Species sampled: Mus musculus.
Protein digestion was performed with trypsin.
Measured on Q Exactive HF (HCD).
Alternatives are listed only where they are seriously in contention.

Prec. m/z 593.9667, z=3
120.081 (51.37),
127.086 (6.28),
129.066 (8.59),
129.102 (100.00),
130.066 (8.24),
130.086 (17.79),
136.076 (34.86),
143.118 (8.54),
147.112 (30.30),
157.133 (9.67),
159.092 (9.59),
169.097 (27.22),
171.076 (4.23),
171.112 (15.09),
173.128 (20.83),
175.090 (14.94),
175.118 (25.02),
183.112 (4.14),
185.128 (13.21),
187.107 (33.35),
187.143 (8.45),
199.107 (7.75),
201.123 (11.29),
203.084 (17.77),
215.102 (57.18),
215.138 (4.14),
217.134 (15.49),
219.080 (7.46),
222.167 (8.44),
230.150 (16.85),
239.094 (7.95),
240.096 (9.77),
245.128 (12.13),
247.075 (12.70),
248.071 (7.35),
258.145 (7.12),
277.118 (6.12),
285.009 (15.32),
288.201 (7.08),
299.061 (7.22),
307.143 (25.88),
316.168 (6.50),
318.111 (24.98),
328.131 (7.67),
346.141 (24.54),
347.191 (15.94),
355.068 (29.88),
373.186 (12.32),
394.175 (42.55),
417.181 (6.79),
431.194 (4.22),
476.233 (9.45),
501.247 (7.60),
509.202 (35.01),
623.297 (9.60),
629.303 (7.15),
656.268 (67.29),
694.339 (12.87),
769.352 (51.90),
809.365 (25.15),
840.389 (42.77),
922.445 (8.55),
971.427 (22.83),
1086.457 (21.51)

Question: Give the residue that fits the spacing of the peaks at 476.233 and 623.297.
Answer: The two peaks differ by 147.064; this matches phenylalanine (F), residue mass 147.068.

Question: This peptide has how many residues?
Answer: It contains 15 residues.

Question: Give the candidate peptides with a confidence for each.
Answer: TKPFQQQLDAFEAEK, probability 0.99

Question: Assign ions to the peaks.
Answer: immonium F at 120.081, y1-H2O at 129.102, y2-NH3^2 at 130.066, y1-NH3 at 130.086, y1 at 147.112, b2 at 230.150, y2-H2O at 258.145, y3 at 347.191, y4 at 476.233, y5 at 623.297, y6 at 694.339, y7 at 809.365, y8 at 922.445

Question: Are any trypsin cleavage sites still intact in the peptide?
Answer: None present.

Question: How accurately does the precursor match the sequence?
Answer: theoretical_mz=593.9686; error=-3.2 ppm.

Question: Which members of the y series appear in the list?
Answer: y1, y3, y4, y5, y6, y7 and y8.

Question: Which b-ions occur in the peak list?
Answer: b2.